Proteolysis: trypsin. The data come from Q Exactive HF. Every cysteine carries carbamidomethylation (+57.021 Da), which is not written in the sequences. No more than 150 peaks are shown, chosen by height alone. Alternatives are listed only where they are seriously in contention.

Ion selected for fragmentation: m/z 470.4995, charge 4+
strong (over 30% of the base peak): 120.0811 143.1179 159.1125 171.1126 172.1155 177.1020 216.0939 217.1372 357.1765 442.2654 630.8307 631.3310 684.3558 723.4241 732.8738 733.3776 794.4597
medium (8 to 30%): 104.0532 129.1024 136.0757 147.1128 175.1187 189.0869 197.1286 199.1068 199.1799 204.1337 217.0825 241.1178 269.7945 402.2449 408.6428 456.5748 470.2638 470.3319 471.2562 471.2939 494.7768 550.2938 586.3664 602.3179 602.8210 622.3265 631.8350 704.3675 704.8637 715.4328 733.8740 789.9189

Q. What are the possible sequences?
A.
- VAMIGFGSQGHAHALNLR | 0.99

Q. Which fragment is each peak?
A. 104.05 -> imm. M | 120.08 -> imm. F | 143.12 -> a2 | 171.11 -> b2 | 175.12 -> y1 | 402.24 -> y3 | 494.78 -> y9^2 | 550.29 -> y10-17^2 | 586.37 -> y5 | 602.32 -> y11^2 | 602.82 -> y11^2 iso1 | 630.83 -> y12^2 | 631.33 -> y12^2 iso1 | 631.84 -> y12^2 iso2 | 704.37 -> y13^2 | 704.86 -> y13^2 iso1 | 723.42 -> y6 | 732.87 -> y14^2 | 733.38 -> y14^2 iso1 | 733.87 -> y14^2 iso2 | 794.46 -> y7

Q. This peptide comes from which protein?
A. Ketol-acid reductoisomerase (NADP(+)) (ilvC, B9LA88, Nautilia profundicola), residues 21 to 38.